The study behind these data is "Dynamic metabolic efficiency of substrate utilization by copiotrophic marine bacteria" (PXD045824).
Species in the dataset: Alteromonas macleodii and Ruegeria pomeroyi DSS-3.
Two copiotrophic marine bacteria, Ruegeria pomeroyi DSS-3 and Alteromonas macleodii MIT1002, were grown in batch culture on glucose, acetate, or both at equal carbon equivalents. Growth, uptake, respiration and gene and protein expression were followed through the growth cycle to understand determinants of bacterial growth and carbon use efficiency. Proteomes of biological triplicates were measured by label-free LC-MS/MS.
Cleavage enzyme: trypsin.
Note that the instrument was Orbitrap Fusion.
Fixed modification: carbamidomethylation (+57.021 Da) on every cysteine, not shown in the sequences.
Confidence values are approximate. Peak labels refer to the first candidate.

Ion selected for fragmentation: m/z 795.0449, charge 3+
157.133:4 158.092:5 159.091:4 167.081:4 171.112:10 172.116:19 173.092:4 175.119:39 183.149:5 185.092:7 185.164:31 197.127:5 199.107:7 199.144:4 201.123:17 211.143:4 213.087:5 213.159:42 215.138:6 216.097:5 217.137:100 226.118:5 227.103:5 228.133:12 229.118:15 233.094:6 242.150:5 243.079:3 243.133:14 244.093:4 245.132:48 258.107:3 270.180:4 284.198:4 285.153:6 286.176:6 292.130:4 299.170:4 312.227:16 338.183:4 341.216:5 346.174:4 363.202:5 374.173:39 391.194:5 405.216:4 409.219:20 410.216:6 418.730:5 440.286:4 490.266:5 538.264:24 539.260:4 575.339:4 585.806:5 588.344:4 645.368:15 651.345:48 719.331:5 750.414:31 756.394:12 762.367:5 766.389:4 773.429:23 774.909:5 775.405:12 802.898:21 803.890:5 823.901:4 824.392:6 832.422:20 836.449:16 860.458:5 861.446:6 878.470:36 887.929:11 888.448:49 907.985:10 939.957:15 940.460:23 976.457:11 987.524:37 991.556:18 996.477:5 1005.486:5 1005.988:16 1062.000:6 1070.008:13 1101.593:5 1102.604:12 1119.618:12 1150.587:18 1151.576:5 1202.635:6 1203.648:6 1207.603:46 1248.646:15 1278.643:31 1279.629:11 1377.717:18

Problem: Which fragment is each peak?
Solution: y1 = 175.119 | y2 = 338.183 | y3 = 409.219 | y4 = 538.264 | y5 = 651.345 | y6 = 750.414 | y7 = 878.470 | y8 = 991.556 | y9 = 1119.618 | y10 = 1248.646 | y13^2+ = 774.909 | y14^2+ = 832.422 | y16^2+ = 939.957 | y17^2+ = 1005.486 | y18^2+ = 1070.008 | b2 = 245.132 | b3 = 374.173 | y1-NH3 = 158.092 | y7-H2O = 860.458 | y7-NH3 = 861.446 | y9-H2O = 1101.593 | y9-NH3 = 1102.604 | y13-NH3^2+ = 766.389 | y14-NH3^2+ = 823.901 | y15-NH3^2+ = 887.929 | y17-H2O^2+ = 996.477 | a2 = 217.137 | a3 = 346.174 | int. VL-CO = 185.164 | int. VL = 213.159 | int. LE-CO = 215.138 | int. SQ = 216.097 | int. QV = 228.133 | int. QL = 242.150 | int. LE = 243.133 | int. QN(+0.98) = 244.093 | int. EQ = 258.107 | int. LQV = 341.216 | y16^2+ M+1 = 940.460

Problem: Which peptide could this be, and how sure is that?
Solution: MLEMSQN(+0.98)GDKEQLQVLEAYR (95%)

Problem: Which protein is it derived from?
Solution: phosphoenolpyruvate--protein phosphotransferase (SPO3034, Q5LP18, Ruegeria pomeroyi), residues 235 to 254.

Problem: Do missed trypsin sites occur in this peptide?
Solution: n = 1; after K10.